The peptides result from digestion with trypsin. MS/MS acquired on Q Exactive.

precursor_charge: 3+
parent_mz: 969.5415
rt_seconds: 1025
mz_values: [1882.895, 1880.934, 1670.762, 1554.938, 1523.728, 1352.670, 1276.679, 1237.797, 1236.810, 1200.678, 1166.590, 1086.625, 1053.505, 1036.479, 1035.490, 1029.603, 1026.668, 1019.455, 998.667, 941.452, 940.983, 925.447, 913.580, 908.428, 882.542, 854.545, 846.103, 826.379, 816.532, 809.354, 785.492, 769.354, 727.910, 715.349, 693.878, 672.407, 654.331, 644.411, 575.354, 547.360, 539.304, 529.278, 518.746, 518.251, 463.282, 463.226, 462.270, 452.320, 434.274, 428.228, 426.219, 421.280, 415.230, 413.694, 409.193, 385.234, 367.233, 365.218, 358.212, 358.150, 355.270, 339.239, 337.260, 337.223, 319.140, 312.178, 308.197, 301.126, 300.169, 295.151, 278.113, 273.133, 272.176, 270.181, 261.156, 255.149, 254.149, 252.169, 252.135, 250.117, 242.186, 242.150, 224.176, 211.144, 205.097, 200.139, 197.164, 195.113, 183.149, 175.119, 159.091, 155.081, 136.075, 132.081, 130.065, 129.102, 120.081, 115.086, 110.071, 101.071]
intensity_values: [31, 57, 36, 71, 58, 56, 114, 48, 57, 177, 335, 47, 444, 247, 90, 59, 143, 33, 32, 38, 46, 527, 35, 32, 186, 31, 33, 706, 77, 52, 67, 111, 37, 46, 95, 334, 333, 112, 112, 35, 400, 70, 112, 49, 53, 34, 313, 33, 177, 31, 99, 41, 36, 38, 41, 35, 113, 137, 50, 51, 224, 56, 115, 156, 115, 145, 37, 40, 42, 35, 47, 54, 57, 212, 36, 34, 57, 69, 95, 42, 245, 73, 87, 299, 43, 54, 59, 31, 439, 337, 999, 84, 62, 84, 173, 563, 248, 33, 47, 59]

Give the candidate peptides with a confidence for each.
LKLPPGPIPIPIFGNWLQVGDDLNHR
Conf.: confident

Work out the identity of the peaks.
175.12	y1
312.18	y2
426.22	y3
539.30	y4
654.33	y5
769.35	y6
826.38	y7
413.69	y7^2+
925.45	y8
463.23	y8^2+
1053.51	y9
1166.59	y10
1352.67	y11
1523.73	y13
1880.93	y16
1276.68	y23^2+
242.19	b2
355.27	b3
452.32	b4
816.53	b8
913.58	b9
1026.67	b10
1236.81	b12
1554.94	b15
295.15	y2-17
409.19	y3-17
809.35	y7-17
908.43	y8-17
1035.49	y9-18
1036.48	y9-17
518.25	y9-18^2+
518.75	y9-17^2+
224.18	b2-18
337.26	b3-18
155.08	int(PG)
183.15	int(LP-28)
195.11	int(PP)
205.10	int(FG)
211.14	int(LP)
242.15	int(LQ)
252.14	int(PPG)
272.18	int(WL-28)
273.13	int(NW-28)
300.17	int(WL)
301.13	int(NW)
308.20	int(LPP)
319.14	int(FGN)
339.24	int(KLP)
358.15	int(GNW)
358.21	int(PIF)
365.22	int(LPPG)
415.23	int(PIFG)
421.28	int(PIPI)
428.23	int(WLQ)
462.27	int(PPGPI)
529.28	int(PIFGN)
575.35	int(PGPIPI)
101.07	immonium Q
110.07	immonium H
120.08	immonium F
159.09	immonium W

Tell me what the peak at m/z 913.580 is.
At m/z 913.580: b9, corresponding to the first 9 residues (LKLPPGPIP), charge 1+.

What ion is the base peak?
m/z 159.091 is immonium W: the immonium ion of tryptophan.

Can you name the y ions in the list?
y1, y2, y3, y4, y5, y6, y7, y8, y9, y10, y11, y13, y16 and y23.